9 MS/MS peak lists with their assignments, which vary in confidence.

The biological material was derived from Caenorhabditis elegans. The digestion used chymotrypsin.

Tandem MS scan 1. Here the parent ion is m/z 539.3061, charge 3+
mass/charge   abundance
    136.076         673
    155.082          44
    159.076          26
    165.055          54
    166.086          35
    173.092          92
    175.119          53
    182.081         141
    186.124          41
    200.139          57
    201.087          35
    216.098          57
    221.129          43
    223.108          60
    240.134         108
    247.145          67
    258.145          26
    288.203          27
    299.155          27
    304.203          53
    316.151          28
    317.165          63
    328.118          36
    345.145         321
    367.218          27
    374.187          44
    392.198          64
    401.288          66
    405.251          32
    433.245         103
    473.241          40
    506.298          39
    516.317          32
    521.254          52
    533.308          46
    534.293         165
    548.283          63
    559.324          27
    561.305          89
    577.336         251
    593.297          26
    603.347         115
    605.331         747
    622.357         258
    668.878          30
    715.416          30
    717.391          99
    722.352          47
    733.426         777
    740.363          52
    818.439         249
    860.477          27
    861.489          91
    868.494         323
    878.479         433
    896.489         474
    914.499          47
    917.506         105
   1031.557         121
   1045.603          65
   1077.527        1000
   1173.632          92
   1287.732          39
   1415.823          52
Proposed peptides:
#1 AEKIEKVTNSDIIR (0.90)
Mods: none
Precursor mass error: +1.5 ppm
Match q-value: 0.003
Protein: Mitochondrial-processing peptidase subunit alpha (mppa-1, Q95XN2)
Protein positions: 460-473
Order not fixed by the main ion series: A1-E2, I4-E5
Identified fragments: y1 (175.12) | y2 (288.20) | y3 (401.29) | y4 (516.32) | y5 (603.35) | y6 (717.39) | y7 (818.44) | y8 (917.51) | y9 (1045.60) | y11 (1287.73) | y12 (1415.82) | b2 (201.09) | a2 (173.09) | parent-H2O(3+) (533.31)

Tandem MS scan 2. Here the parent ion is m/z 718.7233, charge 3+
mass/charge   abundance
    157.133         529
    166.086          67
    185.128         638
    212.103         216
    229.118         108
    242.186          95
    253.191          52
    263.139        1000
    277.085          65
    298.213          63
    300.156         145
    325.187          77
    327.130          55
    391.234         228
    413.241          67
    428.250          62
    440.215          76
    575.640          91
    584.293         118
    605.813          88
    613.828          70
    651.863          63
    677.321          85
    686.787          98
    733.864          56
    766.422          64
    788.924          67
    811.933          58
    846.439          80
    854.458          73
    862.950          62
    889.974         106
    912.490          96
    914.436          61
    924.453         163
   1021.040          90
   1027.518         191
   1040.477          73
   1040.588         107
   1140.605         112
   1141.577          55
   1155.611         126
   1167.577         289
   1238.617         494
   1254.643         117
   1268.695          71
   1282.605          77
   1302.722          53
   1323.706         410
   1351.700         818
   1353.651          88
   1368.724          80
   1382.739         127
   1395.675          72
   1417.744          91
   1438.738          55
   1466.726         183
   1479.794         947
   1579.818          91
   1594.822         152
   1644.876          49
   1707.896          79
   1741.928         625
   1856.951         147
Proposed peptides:
#1 IAIDPNIDAARADKDAIKPF (0.99)
Mods: none
Precursor mass error: +0.0 ppm
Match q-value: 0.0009
Protein: Putative serine/threonine-protein phosphatase C06A1.3 (C06A1.3, P48458)
Protein positions: 342-361
Order not fixed by the main ion series: N6-I7, A9-D15, A16-I17
Identified fragments: y1 (166.09) | y2 (263.14) | y3 (391.23) | y12 (1302.72) | y12(2+) (651.86) | y13 (1417.74) | y15 (1644.88) | y16 (1741.93) | y17 (1856.95) | y19(2+) (1021.04) | b2 (185.13) | b3 (298.21) | b4 (413.24) | b15 (1579.82) | y16-NH3(2+) (862.95) | a2 (157.13) | internal AID (300.16) | internal PNI (325.19) | internal DPN (327.13) | internal KDAI (428.25) | internal IDPN (440.22)

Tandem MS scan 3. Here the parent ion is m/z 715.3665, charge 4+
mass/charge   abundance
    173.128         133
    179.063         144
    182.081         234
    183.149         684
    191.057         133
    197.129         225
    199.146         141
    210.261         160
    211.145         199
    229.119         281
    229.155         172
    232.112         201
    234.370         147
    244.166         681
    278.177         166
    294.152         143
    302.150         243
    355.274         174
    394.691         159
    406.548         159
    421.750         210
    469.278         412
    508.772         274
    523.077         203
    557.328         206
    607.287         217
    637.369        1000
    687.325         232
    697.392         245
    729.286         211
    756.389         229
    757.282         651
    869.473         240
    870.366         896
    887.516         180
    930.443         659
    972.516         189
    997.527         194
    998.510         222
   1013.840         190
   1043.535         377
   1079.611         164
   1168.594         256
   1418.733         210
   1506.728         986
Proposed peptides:
#1 VEDEITKDLVPIPDYDEHIPAPQPK (0.90)
Mods: none
Precursor mass error: -0.6 ppm
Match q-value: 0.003
Protein: V-type proton ATPase 116 kDa subunit a 3 (vha-6, G5EGP4)
Protein positions: 68-92
Order not fixed by the main ion series: V1-E2, D3-T6, K7-D8, V10-I12, P13-E17, H18-I19, P20-A21, P22-Q23, P24-K25
Identified fragments: y2 (244.17) | y4 (469.28) | y6 (637.37) | y8 (887.52) | y13 (1506.73) | b2 (229.12) | b6 (687.33) | b8 (930.44) | b9 (1043.54) | internal PDYDEH (757.28)

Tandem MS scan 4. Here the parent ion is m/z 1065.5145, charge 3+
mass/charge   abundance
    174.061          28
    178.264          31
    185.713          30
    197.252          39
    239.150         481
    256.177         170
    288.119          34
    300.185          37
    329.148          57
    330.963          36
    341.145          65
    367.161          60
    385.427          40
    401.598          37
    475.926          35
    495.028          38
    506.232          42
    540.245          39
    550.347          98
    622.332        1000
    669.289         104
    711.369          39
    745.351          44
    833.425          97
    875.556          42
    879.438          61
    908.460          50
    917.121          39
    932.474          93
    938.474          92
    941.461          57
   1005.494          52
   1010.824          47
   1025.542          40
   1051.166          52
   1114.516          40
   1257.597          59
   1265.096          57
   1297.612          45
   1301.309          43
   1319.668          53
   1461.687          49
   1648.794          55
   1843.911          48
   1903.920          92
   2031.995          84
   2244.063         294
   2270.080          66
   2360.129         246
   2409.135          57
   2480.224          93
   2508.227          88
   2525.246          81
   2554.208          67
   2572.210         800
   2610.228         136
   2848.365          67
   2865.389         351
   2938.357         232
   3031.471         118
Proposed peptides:
#1 VRPGPDPDRGGGGSGPSPISPRPTTEPQDFY isolated at M+1 (0.60)
Identified fragments: y2 (329.15) | y5 (669.29) | y23 (2360.13) | y25 (2572.21) | y29 (2938.36) | b2 (256.18) | b6 (622.33) | b20 (1843.91) | b26 (2525.25) | b29 (2865.39) | y25-H2O (2554.21) | b2-NH3 (239.15) | b26-NH3 (2508.23) | b29-NH3 (2848.37) | internal PQD (341.15) | internal PGPD (367.16)

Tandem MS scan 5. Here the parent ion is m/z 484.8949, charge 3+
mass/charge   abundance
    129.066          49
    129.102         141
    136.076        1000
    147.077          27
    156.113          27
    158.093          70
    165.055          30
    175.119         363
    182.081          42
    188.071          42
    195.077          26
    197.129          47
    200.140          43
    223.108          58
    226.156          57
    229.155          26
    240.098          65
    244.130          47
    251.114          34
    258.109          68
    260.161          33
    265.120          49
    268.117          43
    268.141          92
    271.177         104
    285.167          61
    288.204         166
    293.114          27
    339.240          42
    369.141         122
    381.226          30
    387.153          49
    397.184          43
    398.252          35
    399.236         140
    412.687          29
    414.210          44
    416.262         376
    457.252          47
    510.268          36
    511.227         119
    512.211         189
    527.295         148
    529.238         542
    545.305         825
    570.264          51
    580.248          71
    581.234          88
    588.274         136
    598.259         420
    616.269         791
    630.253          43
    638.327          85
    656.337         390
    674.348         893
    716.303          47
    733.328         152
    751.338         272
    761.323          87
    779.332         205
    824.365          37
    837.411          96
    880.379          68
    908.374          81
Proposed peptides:
#1 QREDSYEEQIR (0.99)
Mods: none
Precursor mass error: -0.8 ppm
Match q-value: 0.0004
Protein: Tropomyosin isoforms c/e (lev-11, Q27249)
Protein positions: 188-198
Order not fixed by the main ion series: Q1-R2
Identified fragments: y1 (175.12) | y2 (288.20) | y3 (416.26) | y4 (545.31) | y5 (674.35) | y6 (837.41) | b2 (285.17) | b3 (414.21) | b4 (529.24) | b4(2+) (265.12) | b5 (616.27) | b6 (779.33) | b7 (908.37) | y1-NH3 (158.09) | y2-NH3 (271.18) | y3-H2O (398.25) | y3-NH3 (399.24) | y4-H2O (527.30) | y5-H2O (656.34) | b2-NH3 (268.14) | b3-NH3 (397.18) | b4-H2O (511.23) | b4-NH3 (512.21) | b5-H2O (598.26) | b6-H2O (761.32) | a5 (588.27) | a6 (751.34) | a7 (880.38) | internal EQ-H2O (240.10) | internal EQ (258.11) | internal YE (293.11) | internal EEQ-H2O (369.14) | internal EEQ (387.15) | imm Y (136.08)

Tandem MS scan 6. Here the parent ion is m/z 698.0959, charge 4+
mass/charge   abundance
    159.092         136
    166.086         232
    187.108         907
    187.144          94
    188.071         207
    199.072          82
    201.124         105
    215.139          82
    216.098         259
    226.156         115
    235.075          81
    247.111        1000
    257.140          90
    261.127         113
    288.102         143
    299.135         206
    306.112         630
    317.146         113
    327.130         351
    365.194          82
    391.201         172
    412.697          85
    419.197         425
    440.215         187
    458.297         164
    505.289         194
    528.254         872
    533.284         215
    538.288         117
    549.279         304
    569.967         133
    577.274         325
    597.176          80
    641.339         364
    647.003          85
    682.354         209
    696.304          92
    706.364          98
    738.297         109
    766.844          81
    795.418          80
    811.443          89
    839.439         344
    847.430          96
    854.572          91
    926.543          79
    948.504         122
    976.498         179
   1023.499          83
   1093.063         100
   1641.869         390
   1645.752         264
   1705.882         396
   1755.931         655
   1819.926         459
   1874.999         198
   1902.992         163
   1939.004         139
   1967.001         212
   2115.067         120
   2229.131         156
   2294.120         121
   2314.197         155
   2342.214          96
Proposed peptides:
#1 NARADLPTHVVRM(ox)LDNFPDNLHPM (0.90)
Mods: oxidation on M13
Precursor mass error: +0.3 ppm
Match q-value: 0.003
Protein: Probable citrate synthase, mitochondrial (cts-1, P34575)
Protein positions: 144-167
Order not fixed by the main ion series: N1-D5, P7-T8, V11-D15, P18-H22, P23-M24
Identified fragments: y2 (247.11) | b5 (528.25) | b6 (641.34) | b8 (839.44) | b9 (976.50) | b10(2+) (538.29) | b15 (1705.88) | b16 (1819.93) | b17 (1967.00) | b16-CH4SO (1755.93) | b17-CH4SO (1902.99) | b19-CH4SO (2115.07) | b20-CH4SO (2229.13) | b21-CH4SO (2342.21) | a8 (811.44) | a9 (948.50) | a17 (1939.00) | internal PDN (327.13) | internal NLH (365.19) | internal PDNL (440.22) | internal PDNLH (577.27)

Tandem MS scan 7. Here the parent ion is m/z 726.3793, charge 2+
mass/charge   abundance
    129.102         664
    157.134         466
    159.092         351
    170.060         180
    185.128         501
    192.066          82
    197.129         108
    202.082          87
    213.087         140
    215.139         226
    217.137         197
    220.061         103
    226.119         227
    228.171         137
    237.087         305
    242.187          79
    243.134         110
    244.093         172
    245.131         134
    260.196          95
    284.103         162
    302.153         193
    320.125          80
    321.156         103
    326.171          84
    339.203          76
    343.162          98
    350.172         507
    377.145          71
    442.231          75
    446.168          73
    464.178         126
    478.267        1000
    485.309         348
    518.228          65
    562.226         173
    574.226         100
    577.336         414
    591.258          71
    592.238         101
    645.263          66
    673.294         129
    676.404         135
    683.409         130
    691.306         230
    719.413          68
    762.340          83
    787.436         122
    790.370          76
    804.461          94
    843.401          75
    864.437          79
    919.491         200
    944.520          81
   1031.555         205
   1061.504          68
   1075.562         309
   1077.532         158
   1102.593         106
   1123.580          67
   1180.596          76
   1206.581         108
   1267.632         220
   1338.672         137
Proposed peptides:
#1 IASGGFDQVVKIW(diox) (0.90)
Mods: dioxidation on W13
Precursor mass error: -1.1 ppm
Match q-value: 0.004
Protein: WD_REPEATS_REGION domain-containing protein (CELE_T02H6.1, A9D0C6)
Protein positions: 211-223
Order not fixed by the main ion series: G5-F6
Identified fragments: y1 (237.09) | y2 (350.17) | y3 (478.27) | y4 (577.34) | y5 (676.40) | y6 (804.46) | y7 (919.49) | y9 (1123.58) | y10 (1180.60) | y11 (1267.63) | y12 (1338.67) | b2 (185.13) | b11 (1102.59) | y6-NH3 (787.44) | a2 (157.13) | internal SGG (202.08) | internal VK (228.17) | internal KI (242.19) | internal DQ (244.09) | internal GFD (320.13) | internal DQV (343.16) | internal GGFD (377.15) | internal DQVV (442.23) | imm W (159.09)

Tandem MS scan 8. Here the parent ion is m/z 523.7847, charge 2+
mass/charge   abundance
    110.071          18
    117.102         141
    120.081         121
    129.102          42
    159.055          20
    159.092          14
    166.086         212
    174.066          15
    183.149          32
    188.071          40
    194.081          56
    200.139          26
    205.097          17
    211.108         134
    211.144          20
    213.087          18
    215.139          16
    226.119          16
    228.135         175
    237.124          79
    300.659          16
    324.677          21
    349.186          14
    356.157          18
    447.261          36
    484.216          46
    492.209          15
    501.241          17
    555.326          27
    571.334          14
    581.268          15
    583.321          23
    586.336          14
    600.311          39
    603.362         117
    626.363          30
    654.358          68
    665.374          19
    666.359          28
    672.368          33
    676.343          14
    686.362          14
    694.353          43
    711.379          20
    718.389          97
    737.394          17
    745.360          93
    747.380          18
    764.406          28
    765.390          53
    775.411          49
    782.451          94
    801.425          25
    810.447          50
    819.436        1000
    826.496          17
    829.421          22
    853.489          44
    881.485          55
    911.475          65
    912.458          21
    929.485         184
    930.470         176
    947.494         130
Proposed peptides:
#1 VQTDRPIAF (0.99)
Mods: none
Precursor mass error: -0.8 ppm
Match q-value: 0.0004
Protein: Acetyl-CoA hydrolase (CELE_ZK1320.9, Q09657)
Protein positions: 210-218
Order not fixed by the main ion series: none
Identified fragments: y1 (166.09) | y2 (237.12) | y4 (447.26) | y5 (603.36) | y6 (718.39) | y7 (819.44) | y8 (947.49) | b2 (228.14) | b5 (600.31) | b5(2+) (300.66) | b6(2+) (349.19) | b7 (810.45) | b8 (881.49) | y5-NH3 (586.34) | y7-H2O (801.43) | y8-H2O (929.49) | y8-NH3 (930.47) | b2-NH3 (211.11) | a2 (200.14) | a7 (782.45) | a8 (853.49) | internal PI-CO (183.15) | internal PI (211.14) | internal QTDR (501.24) | imm F (120.08)

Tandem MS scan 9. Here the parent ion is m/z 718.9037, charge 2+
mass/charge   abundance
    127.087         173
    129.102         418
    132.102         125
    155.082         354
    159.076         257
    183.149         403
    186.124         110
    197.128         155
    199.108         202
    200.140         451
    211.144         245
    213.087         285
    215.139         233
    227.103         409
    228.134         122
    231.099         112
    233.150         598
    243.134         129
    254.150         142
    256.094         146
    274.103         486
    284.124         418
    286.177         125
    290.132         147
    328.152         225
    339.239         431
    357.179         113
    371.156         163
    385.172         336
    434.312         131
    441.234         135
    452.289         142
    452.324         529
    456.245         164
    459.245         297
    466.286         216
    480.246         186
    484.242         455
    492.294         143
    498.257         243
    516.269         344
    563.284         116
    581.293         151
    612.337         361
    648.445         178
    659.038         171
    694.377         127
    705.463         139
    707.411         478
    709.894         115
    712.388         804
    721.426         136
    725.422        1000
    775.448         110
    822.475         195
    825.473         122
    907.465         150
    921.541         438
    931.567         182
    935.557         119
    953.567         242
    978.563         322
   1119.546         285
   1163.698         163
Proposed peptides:
#1 TGDPIKIPVGPETL (0.99)
Mods: none
Precursor mass error: +0.4 ppm
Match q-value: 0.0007
Protein: ATP synthase subunit beta, mitochondrial (atp-2, P46561)
Protein positions: 137-150
Order not fixed by the main ion series: T1-G2, P11-E12
Identified fragments: y1 (132.10) | y2 (233.15) | y4 (459.25) | y5 (516.27) | y7 (712.39) | y8 (825.47) | y9 (953.57) | y11 (1163.70) | b2 (159.08) | b3 (274.10) | b4 (371.16) | b5 (484.24) | b6 (612.34) | b7 (725.42) | b8 (822.48) | b9 (921.54) | b10 (978.56) | y2-H2O (215.14) | y4-H2O (441.23) | y5-H2O (498.26) | y7-H2O (694.38) | y9-H2O (935.56) | b3-H2O (256.09) | b7-H2O (707.41) | a5 (456.25) | parent-H2O(2+) (709.89) | internal GP-CO (127.09) | internal GP (155.08) | internal PI-CO (183.15) | internal PV (197.13) | internal PE-CO (199.11) | internal PI (211.14) | internal DP (213.09) | internal PE (227.10) | internal ET (231.10) | internal PVG (254.15) | internal GPE (284.12) | internal PET (328.15) | internal PIK (339.24) | internal GPET (385.17) | internal PIKI (452.32) | internal PVGPE (480.25) | internal PVGPET (581.29) | internal PIKIPV (648.45)